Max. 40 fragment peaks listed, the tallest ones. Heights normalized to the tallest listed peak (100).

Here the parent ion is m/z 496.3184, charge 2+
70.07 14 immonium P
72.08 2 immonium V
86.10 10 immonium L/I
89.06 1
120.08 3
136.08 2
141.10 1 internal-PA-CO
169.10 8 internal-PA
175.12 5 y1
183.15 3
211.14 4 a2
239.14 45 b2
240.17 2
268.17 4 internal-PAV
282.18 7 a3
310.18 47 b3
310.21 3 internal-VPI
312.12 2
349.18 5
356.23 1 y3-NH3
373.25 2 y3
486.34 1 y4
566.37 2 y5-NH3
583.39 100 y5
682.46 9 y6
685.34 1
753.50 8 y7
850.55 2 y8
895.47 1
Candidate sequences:
- [Formyl]-LPAVPIVVR (probable)
PTMs: formylation on the N-terminus | Molecular formula: C47H82N12O11 | Cleavages seen: 7 of 8 | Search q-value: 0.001 | Precursor neutral mass: 990.622 Da | Order not fixed by the main ion series: none

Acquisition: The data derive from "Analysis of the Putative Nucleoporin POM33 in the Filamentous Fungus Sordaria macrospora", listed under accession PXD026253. The analysed material came from Sordaria macrospora. Recorded for this sample: material: mycelium; medium: biomalt maize medium (BMM), liquid; time: 3 days growth; extract: anti-TagRFP-T pulldown, in-gel tryptic digest. The digest was prepared with trypsin. Acquisition instrument: Q Exactive HF. Where isotope peaks gave a fragment's charge, it was converted to its singly charged m/z.